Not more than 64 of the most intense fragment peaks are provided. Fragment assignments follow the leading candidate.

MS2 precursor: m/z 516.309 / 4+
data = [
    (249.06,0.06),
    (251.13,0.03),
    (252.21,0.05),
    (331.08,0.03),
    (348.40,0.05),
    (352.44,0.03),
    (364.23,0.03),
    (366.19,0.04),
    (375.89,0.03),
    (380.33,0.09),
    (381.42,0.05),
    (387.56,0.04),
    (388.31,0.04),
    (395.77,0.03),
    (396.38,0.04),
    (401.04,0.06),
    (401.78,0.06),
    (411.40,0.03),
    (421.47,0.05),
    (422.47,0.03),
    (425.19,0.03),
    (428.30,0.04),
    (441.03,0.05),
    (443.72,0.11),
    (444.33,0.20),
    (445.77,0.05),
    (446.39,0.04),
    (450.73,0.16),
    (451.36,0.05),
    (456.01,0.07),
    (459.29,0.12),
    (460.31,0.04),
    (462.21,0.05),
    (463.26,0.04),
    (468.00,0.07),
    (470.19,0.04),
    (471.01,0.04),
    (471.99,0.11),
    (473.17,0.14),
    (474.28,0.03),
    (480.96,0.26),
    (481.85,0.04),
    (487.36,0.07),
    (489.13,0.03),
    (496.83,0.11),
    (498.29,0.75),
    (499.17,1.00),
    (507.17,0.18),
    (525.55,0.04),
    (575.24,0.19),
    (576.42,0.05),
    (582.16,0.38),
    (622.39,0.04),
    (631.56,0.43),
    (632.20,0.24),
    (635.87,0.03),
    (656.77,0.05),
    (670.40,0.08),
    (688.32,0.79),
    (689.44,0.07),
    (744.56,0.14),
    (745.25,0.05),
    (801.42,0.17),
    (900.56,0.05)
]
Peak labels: {"582.16": "y_10++", "631.56": "y_11++", "459.29": "y_12+++", "744.56": "y_13++", "496.83": "y_13+++", "462.21": "b_4", "575.24": "b_5", "688.32": "b_6", "801.42": "b_7", "900.56": "b_8", "450.73": "b_8++", "331.08": "b_3-H2O", "670.40": "b_6-H2O", "498.29": "b_9-H2O++", "507.17": "y_4-H2O or b_9++", "576.42": "b_5 iso1", "689.44": "b_6 iso1"}
Peptide: TC(cam)SLILIVLDIAKPLQHK, probability 0.99
Modified residues: carbamidomethylation on C2; Elemental formula: C94H164N24O25S; Theoretical neutral mass: 2061.2020 Da; Cleavages seen: 5 of 17; Protein match: Developmentally regulated GTP-binding protein, putative (Tb10.6k15.3970, Q38AS7); Position in protein: 140-157; Organism: Trypanosoma brucei; Neutral mass: 2061.207 Da

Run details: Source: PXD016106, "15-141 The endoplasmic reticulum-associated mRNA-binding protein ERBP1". The sample is from Trypanosoma brucei. Sample details: material: bloodstream-form cells, affinity-purified protein complexes; extract: tandem affinity purification eluate. Protease for the digest: trypsin. For these measurements the instrument was LTQ Orbitrap and fragmentation was done by CID. Fragment masses are of low resolution, good to about 0.5 m/z.